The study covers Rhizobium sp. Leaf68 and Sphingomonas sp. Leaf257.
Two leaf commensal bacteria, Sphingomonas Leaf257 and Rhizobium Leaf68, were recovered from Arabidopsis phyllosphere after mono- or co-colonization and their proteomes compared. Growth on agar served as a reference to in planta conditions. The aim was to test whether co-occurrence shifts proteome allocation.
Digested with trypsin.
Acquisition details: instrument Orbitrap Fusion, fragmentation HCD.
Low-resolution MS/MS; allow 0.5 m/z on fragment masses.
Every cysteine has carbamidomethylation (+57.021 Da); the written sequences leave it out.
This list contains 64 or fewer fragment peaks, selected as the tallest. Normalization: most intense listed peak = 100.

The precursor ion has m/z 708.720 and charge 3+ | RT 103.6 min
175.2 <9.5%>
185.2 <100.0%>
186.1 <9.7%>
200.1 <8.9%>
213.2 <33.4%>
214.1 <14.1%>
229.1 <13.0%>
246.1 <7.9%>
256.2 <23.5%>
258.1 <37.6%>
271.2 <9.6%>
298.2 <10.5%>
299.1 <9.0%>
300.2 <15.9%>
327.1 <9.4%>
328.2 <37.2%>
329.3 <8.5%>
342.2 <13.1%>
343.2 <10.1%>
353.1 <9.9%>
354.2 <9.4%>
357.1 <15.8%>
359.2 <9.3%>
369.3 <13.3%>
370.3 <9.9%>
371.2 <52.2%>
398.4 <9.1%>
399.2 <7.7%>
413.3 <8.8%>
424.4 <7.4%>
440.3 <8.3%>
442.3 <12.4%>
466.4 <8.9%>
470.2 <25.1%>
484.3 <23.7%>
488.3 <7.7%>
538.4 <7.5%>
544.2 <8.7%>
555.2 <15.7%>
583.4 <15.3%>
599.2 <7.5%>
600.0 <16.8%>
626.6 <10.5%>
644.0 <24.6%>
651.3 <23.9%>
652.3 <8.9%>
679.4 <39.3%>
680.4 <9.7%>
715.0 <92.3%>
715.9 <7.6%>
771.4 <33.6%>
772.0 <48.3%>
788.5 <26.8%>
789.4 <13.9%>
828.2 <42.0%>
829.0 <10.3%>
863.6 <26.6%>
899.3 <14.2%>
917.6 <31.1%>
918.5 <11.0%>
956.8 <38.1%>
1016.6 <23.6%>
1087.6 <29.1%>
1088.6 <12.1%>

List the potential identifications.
{"VLDAALIAAAQAVEHYEIAR": "99%"}

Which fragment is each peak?
y1 175.2
y2 246.1
y3 359.2
y4 488.3
y5 651.3
y6 788.5
y7 917.6
y8 1016.6
y9 1087.6
y11²⁺ 644.0
y12²⁺ 679.4
y13²⁺ 715.0
y14²⁺ 771.4
y15²⁺ 828.2
y16²⁺ 863.6
y17²⁺ 899.3
y18²⁺ 956.8
b2 213.2
b3 328.2
b6 583.4
b12²⁺ 555.2
y2-NH3 229.1
y3-NH3 342.2
y10-H2O²⁺ 599.2
a2 185.2
a3 300.2
a5 442.3
b5 or y4-H2O 470.2
y5 isotope 652.3
y6 isotope 789.4
y7 isotope 918.5
y9 isotope 1088.6

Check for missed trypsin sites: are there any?
There are none.

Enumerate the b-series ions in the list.
b2, b3, b6 and b12.

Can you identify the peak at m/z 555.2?
The peak at m/z 555.2 belongs to b12²⁺, i.e. the first 12 residues (VLDAALIAAAQA), charge 2+.